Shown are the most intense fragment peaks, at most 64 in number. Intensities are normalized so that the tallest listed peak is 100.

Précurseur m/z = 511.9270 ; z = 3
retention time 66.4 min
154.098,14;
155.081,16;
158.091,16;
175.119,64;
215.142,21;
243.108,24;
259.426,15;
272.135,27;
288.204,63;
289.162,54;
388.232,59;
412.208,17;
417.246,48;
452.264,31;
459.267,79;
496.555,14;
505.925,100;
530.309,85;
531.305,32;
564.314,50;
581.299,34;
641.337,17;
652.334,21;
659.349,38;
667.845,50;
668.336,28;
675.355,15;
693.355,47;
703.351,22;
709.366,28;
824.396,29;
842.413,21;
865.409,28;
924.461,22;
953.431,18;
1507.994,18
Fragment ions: 175.119 is y1 +R, 288.204 is y2 +L, 417.246 is y3 +E, 564.314 is y4 +F, 693.355 is y5 +E, 865.409 is y7 +GD, 667.845 is y11^2+, 703.351 is y12^2+ +A, 158.091 is y1-NH3, 675.355 is y5-H2O, 452.264 is b4-NH3, 581.299 is b5-NH3, 652.334 is b6-NH3, 709.366 is b7-NH3, 824.396 is b8-NH3, 412.208 is b8-H2O^2+, 953.431 is b9-NH3, 505.925 is prec-H2O^3+
Assignment: QALREAGDEFELR (confidence 99%)
Modifications: none | Calculated monoisotopic mass: 1532.7583 Da | Share of listed intensity explained: 54% | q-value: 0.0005 | Stretches of unproven order: L3-A6, G7-D8

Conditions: The specimen is from Mus musculus. The digesting enzyme was trypsin. MS/MS on Orbitrap Exploris 480, fragmentation by HCD.